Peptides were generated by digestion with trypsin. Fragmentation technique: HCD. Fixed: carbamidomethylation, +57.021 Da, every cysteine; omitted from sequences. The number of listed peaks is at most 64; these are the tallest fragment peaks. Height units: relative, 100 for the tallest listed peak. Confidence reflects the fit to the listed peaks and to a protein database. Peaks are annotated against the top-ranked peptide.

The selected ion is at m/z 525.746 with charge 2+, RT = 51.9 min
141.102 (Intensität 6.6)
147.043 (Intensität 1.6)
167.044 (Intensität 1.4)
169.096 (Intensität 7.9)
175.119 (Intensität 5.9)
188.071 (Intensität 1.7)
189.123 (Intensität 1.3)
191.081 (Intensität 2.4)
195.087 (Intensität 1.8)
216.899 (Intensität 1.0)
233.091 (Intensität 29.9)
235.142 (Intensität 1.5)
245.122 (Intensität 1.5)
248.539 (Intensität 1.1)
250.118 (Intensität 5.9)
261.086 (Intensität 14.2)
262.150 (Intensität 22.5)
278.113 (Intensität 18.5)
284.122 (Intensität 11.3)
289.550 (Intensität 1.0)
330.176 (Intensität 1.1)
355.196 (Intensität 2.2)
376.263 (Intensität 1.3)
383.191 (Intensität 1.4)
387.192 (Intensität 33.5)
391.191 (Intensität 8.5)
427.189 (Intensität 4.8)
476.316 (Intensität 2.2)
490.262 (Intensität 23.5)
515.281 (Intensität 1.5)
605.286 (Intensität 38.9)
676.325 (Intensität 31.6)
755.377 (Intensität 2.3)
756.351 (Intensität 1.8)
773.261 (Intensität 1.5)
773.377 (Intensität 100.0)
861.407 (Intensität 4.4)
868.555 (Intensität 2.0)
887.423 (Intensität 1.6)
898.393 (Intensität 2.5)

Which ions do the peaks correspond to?
141.102 is internal PA-28, 169.096 is internal PA, 175.119 is y1, 245.122 is y2-17, 250.118 is a2, 261.086 is b2-17, 262.150 is y2, 278.113 is b2, 284.122 is internal PAD, 383.191 is internal PADV, 387.192 is y7(2+), 391.191 is y3, 490.262 is y4, 605.286 is y5, 676.325 is y6, 756.351 is y7-17, 773.377 is y7, 887.423 is y8

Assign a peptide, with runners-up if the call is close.
YNPADVESR 99%

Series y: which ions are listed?
y1, y2, y3, y4, y5, y6, y7 and y8.

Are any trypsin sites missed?
No missed cleavages.

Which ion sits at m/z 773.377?
The ion observed at m/z 773.377 is y7. It represents the last 7 residues (PADVESR), charge 1+.